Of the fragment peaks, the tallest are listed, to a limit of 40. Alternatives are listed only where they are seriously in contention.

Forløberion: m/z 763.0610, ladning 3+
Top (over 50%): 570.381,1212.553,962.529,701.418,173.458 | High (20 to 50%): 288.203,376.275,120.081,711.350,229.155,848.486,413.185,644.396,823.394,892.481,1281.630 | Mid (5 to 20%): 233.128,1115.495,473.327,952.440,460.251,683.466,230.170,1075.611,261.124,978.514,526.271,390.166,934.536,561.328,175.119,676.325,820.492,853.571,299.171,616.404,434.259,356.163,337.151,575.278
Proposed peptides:
1. (+229.16)-FGPLGFNIPYEFTDGDLR	high, 99%
Formula: C105[13C]4H156N23[15N]O30
Precursor error: +3.8 ppm
Matched intensity: 57%
Bonds covered: 14 of 17
From protein: Dynein axonemal heavy chain 1 (DNAH1, Q9P2D7)
Organism: Homo sapiens
Observed mass: 2286.161 Da
Fragment annotation: 120.081 immonium F; 175.119 y1; 230.170 whole tag; 233.128 internal PY-28; 261.124 internal PY; 288.203 y2; 390.166 internal PYE; 434.259 b2; 460.251 y4; 575.278 y5; 616.404 a4; 644.396 b4; 676.325 y6; 701.418 b5; 820.492 a6; 823.394 y7; 848.486 b6; 934.536 a7; 952.440 y8; 962.529 b7; 1075.611 b8; 1115.495 y9; 1212.553 y10

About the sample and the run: The sample analysed here came from Homo sapiens. Recorded for this sample: material: sperm from semen; clinical group: normal. Enzyme used for proteolysis: trypsin. Fragmentation: HCD; instrument: Orbitrap Fusion.